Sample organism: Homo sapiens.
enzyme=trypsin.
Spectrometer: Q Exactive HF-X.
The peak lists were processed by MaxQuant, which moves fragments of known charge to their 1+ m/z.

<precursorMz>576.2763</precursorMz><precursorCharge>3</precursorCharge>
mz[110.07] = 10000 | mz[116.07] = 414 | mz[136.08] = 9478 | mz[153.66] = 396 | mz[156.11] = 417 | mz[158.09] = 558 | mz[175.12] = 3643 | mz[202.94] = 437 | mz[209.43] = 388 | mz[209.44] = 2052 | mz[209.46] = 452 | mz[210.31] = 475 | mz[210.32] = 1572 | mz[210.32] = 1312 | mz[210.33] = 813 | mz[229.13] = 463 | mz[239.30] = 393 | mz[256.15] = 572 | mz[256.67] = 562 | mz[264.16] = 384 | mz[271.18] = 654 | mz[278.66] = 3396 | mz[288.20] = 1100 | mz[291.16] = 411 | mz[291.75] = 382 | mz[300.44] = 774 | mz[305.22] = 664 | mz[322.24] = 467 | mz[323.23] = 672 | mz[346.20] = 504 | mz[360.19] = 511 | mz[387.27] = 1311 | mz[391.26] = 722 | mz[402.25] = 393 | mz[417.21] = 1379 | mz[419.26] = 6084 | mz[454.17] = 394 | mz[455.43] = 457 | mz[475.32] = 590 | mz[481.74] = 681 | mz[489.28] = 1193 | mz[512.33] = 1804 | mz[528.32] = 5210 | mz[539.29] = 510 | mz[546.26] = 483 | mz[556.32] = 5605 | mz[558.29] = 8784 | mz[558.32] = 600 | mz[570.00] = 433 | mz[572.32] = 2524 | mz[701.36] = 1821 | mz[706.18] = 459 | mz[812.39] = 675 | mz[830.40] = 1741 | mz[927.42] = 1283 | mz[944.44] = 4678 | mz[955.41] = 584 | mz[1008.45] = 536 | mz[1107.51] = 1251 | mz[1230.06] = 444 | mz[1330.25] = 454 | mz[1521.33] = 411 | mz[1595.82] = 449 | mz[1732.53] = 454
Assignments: 110.07 immonium H, 136.08 immonium Y, 158.09 y1-NH3, 175.12 y1, 271.18 y2-NH3, 278.66 b2++, 288.20 y2, 305.22 whole tag, 360.19 b3++, 391.26 a1, 402.25 y3, 417.21 b4++, 419.26 b1, 481.74 b5++, 489.28 y4, 528.32 a2, 539.29 b2-NH3, 546.26 b6++, 556.32 b2, 572.32 y5-CH4SO, 701.36 y6-CH4SO, 830.40 y7-CH4SO, 944.44 y8-CH4SO, 1008.45 y8, 1107.51 y9-CH4SO
Ranking:
* [+304.2071]-NHYNEEM[+15.9949]SNLR, firm, 99%
Mods: a TMTpro tag on the N-terminus and oxidation on M7
Monoisotopic mass: 1725.8065 Da
Precursor mass error: +0.3 ppm
Cleavages seen: 10 of 10
Source protein: Desmoplakin (DSP, P15924)
Organism: Homo sapiens
Observed mass: 1725.807 Da